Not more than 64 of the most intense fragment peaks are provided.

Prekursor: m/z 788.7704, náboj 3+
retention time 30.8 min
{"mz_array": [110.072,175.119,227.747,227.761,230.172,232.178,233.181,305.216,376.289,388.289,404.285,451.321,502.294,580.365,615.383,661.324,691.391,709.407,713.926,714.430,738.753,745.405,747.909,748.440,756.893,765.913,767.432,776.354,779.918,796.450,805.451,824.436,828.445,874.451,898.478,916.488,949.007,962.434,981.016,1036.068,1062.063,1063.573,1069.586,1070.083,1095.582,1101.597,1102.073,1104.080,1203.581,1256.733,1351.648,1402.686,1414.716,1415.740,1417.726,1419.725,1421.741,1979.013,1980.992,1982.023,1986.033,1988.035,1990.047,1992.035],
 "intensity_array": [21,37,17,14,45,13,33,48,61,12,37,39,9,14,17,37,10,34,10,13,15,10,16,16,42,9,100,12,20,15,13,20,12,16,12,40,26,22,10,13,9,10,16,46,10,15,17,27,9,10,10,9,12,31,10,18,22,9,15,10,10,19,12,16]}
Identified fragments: {"451.32": "y1 +K(+304.21)", "580.37": "y2 +E", "709.41": "y3 +E", "824.44": "y4 +D", "1256.73": "y5 +K(+304.21)", "713.93": "y7^2 +GL", "981.02": "y11^2", "404.29": "b1 +(+304.21)-V", "828.45": "b9^2", "691.39": "y3-18", "898.48": "y10-18^2", "949.01": "y11-64^2", "745.41": "b4-64", "874.45": "b5-64", "376.29": "a1", "767.43": "parent-64^3", "305.22": "tag ion", "714.43": "y7^2+i"}
Candidate: (+304.21)-VM(+15.99)EEEGLK(+304.21)DEEK(+304.21), probability 0.90
PTMs: a TMTpro tag on the N-terminus, oxidation on M2, a TMTpro tag on K8 and a TMTpro tag on K12; Calculated monoisotopic mass: 2363.2712 Da; Matched intensity: 36%; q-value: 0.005; Neutral mass: 2363.289 Da; Order not shown by the fragments: M2-E5, G6-L7

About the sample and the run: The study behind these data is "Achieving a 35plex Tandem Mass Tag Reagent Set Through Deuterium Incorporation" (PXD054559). Organism of origin: Homo sapiens. Sample conditions: material: cells. The enzyme used for digestion was trypsin. Precursors were fragmented using HCD.